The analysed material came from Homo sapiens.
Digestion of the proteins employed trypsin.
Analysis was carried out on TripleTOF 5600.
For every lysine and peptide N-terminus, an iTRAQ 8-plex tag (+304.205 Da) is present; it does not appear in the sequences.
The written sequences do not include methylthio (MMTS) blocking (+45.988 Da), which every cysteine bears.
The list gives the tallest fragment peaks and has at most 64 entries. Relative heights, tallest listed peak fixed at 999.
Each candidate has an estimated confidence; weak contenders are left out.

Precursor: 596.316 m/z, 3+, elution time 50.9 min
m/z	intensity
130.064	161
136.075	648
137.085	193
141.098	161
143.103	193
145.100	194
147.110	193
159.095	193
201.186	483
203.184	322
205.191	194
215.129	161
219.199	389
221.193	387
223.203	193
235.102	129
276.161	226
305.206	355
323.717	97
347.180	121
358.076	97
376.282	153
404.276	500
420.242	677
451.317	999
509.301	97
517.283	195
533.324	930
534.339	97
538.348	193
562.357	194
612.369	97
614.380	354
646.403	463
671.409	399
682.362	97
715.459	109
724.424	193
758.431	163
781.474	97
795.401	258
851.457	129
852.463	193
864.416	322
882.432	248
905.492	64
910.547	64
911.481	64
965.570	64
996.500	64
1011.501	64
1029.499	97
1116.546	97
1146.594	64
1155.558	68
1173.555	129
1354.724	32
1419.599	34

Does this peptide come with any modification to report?
None to report.

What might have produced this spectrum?
#1 VELCSFSGYK, probability 0.99

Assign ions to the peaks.
451.32  y1
533.32  b2
136.08  immonium Y
404.28  b1
646.40  b3
671.41  y3
614.38  y2
864.42  b5-H2O
795.40  b4
882.43  b5
758.43  y4
376.28  a1
1173.56  b8
1029.50  b6
1116.55  b7
1155.56  b8-H2O
905.49  y5
1011.50  b6-H2O